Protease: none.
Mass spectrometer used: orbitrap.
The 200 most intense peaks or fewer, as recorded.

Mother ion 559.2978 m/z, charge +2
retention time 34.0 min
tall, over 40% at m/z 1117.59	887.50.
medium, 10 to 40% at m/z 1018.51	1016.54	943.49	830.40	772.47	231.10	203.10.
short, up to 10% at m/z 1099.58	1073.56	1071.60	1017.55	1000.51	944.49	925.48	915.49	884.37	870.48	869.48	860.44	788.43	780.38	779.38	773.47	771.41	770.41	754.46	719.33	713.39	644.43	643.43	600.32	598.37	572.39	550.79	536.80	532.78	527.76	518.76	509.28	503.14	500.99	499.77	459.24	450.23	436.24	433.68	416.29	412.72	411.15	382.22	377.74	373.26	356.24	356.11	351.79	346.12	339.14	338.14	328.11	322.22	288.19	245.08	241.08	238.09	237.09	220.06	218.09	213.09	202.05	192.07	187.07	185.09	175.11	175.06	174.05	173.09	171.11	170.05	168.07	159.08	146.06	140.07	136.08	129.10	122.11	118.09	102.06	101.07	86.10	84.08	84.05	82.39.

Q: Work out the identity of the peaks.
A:
- y1+ +V, 118.09
- y2+ +G, 175.11
- y3+ +I, 288.19
- y4+ +K, 416.29
- y5+ +R, 572.39
- y6+ +A, 643.43
- y6++, 322.22
- y7+ +E, 772.47
- y8+ +D, 887.50
- y9+ +E, 1016.54
- b2+ +TE, 231.10
- b3+ +D, 346.12
- b7+, 830.40
- b8+ +I, 943.49
- b9+ +G, 1000.51
- y7-H2O+, 754.46
- y7-H2O++, 377.74
- y8-H2O+, 869.48
- y9-H2O++, 499.77
- b2-H2O+, 213.09
- b3-H2O+, 328.11
- b8-H2O+, 925.48
- a2+, 203.10
- a8+, 915.49
- precursor+, 1117.59
- internal-IG, 171.11
- internal-ED, 245.08
- internal-ARK, 356.24
- immonium E-H2O, 84.05
- immonium K-NH3, 84.08
- immonium L/I, 86.10
- immonium E, 102.06
- y6+ 13C, 644.43
- y7+ 13C, 773.47
- y8-H2O+ 13C, 870.48
- b8+ 13C, 944.49

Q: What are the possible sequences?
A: TEDEARKIGV
Assignment confidence: 99%
Other contenders: nothing close

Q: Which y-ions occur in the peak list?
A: y1, y2, y3, y4, y5, y6, y7, y8 and y9.

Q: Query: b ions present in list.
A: b2, b3, b7, b8 and b9.

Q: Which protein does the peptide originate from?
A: Acylphosphatase-2 (ACYP2, P14621), residues 27 to 36.

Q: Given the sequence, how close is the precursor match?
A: The deviation from the calculated m/z of 559.2960 is +3.2 ppm.